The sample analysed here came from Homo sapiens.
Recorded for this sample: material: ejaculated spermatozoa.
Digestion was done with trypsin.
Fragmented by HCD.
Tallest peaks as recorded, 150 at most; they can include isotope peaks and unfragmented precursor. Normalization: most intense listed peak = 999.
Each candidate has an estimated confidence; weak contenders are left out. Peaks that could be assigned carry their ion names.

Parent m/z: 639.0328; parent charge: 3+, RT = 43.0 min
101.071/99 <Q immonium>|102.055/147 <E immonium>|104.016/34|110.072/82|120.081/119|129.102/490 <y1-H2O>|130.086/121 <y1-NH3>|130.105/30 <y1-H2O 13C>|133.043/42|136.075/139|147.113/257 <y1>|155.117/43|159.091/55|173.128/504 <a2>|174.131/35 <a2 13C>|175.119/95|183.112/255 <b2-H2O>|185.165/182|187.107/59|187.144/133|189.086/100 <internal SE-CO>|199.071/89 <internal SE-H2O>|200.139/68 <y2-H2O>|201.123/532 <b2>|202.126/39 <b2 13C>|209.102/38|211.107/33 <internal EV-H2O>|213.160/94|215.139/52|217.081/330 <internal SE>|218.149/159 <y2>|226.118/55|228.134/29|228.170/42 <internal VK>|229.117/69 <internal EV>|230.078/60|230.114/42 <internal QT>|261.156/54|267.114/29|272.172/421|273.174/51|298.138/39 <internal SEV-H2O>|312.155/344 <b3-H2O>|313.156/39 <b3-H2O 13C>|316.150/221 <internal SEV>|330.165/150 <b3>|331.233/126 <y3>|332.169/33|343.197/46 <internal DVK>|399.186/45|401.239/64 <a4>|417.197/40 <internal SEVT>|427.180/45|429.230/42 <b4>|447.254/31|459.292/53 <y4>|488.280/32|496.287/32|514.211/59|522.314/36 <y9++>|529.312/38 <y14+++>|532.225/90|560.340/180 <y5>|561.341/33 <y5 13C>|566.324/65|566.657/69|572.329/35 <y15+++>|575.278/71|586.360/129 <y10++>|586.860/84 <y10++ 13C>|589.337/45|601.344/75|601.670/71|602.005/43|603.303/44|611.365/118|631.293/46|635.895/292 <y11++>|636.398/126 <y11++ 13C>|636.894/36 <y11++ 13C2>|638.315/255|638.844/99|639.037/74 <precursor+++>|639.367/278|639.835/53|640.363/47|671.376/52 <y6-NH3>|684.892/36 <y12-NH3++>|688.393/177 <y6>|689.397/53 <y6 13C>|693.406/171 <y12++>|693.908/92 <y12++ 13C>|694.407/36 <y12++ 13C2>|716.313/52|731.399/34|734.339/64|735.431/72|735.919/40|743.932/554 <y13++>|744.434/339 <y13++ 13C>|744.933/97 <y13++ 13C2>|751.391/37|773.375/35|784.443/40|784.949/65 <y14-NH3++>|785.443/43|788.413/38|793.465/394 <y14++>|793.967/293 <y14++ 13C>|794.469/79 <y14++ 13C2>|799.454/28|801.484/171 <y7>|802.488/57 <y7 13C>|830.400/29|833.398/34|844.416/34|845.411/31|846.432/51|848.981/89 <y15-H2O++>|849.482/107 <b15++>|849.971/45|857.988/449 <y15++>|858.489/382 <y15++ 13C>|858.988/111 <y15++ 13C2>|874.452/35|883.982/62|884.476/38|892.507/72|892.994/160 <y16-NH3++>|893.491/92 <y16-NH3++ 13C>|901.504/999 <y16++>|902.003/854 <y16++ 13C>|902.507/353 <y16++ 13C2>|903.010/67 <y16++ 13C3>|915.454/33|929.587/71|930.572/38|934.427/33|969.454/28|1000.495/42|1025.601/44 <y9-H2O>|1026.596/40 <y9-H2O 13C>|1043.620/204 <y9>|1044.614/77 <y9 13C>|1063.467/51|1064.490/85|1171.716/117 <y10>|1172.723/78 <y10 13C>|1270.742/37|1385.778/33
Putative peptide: ISEVTDVKNKLQTQLAK - 99%
Chemical formula: C83H147N23O28
Precursor mass error: -1.1 ppm
Cleavages seen: 15 of 16
From protein: Tektin-5 (TEKT5, Q96M29)
Location: 346-362
Protein's organism: Homo sapiens